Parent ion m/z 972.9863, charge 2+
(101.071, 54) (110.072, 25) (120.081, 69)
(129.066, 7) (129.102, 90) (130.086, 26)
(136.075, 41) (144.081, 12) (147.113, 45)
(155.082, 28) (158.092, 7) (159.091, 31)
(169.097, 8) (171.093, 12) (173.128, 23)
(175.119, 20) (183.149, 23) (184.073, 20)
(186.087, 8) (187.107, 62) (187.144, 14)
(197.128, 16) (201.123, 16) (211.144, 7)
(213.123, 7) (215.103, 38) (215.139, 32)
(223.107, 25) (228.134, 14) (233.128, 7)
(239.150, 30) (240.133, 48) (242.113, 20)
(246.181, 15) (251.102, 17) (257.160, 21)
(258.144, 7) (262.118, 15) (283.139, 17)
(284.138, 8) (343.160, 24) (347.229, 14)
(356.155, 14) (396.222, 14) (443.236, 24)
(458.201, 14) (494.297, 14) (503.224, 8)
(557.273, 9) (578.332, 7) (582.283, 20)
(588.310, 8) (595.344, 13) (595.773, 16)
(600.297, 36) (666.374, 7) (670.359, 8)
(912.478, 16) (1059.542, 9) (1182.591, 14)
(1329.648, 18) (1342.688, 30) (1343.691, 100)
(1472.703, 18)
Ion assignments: 147.113 (y1 +K), 246.181 (y2 +V), 347.229 (y3 +T), 494.297 (y4 +F), 595.344 (y5 +T), 1182.591 (y11), 211.144 (b2 +LP), 129.102 (y1-H2O), 130.086 (y1-NH3), 183.149 (a2), 120.081 (imm. F)
Peptide: LPGSNFFTENTAATFTVK (prob. 0.99)
Mods: none | Molecular formula: C89H133N21O28 | Theoretical neutral mass: 1943.9629 Da | Mass error: -2.5 ppm | Bond coverage: 7 of 17 | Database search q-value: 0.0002 | Source protein: chitin synthase (chs-5, Q7RVP6) | Location: 510-527 | Observed mass: 1943.958 Da

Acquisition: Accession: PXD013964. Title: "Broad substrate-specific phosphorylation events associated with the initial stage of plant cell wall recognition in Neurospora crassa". The material is from Neurospora crassa. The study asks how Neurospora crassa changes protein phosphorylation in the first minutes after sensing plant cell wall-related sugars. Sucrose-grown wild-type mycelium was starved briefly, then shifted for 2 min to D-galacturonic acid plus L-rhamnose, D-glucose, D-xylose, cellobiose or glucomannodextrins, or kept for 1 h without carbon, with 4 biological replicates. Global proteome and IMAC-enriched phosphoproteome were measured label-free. The sample: strain: FGSC 2489; genotype: wild type; medium: Vogel's salts, pre-grown on 2% sucrose; treatment: glucomannodextrins; dose: 2 mM; time: 2 minute. The peptides result from digestion with trypsin. Acquired on Q Exactive.